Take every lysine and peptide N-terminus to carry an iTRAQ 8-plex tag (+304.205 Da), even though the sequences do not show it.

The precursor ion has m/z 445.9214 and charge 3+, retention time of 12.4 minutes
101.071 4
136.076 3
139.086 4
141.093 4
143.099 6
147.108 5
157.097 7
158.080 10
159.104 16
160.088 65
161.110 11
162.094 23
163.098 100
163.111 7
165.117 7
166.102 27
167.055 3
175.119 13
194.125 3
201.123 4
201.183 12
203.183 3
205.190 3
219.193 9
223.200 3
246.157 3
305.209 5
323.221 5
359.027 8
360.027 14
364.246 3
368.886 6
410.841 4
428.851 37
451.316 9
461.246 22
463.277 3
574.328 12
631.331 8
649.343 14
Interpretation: SAADIISQAR
Confidence: near certain
Chemical formula: C49[13C]7H98N17[15N]O19 | Calculated mass: 1334.7461 Da | Share of listed intensity explained: 17% | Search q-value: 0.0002 | Source protein: Dihydropyrimidinase like 3 (A0A3Q1GHY4) | Measured neutral mass: 1334.742 Da
Peak assignments: Q immonium 101.07, y1 175.12, y2 246.16, whole tag 305.21, a1 364.25, y4 461.25, b2 463.28, y5 574.33, b4-H2O 631.33, b4 649.34

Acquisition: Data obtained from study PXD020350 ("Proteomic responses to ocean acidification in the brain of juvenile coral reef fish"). Organism: Acanthochromis polyacanthus. The sample: material: whole brain; time: juvenile, 5 weeks old; extract: protein, tryptic peptides, SCX fractionated; mixed channels: control and elevated CO2 (short-term, long-term, inter-generational) for sensitive and tolerant parental phenotypes. Protease used: trypsin. Note that the instrument was Q Exactive HF.